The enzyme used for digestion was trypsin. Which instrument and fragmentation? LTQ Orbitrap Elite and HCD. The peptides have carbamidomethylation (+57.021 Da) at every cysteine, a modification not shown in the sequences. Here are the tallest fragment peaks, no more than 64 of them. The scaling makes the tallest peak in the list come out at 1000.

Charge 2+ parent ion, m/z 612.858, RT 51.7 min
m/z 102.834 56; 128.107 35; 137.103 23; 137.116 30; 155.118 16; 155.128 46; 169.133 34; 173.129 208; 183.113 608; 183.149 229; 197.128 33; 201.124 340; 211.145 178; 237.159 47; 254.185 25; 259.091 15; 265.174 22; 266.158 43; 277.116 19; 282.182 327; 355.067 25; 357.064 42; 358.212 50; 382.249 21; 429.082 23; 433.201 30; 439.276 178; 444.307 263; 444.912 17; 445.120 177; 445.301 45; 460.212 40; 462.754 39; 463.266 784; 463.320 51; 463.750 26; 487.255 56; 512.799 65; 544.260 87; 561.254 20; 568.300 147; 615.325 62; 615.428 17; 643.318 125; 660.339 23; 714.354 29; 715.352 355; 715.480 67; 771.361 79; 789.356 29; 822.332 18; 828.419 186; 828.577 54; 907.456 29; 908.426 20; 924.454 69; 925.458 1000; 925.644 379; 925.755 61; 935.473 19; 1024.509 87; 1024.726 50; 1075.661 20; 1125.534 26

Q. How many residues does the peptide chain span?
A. Peptide length = 11 residues.

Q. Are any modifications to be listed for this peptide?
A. Yes. The peptide carries the following: a heavy SILAC label on K11.

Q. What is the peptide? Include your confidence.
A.
1) VTVPLFEGVQK(+8.01): 99%

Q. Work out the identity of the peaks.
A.
155.128 → y1
382.249 → y3
439.276 → y4
463.266 → y8^2
512.799 → y9^2
201.124 → b2
137.116 → y1-18
265.174 → y2-18
266.158 → y2-17
183.113 → b2-18
282.182 → b3-18
173.129 → a2
358.212 → int(PLF)
487.255 → int(PLFE)

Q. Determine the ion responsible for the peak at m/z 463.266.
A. The peak at m/z 463.266 comes from y8^2, that is, the last 8 residues (PLFEGVQK), charge 2+.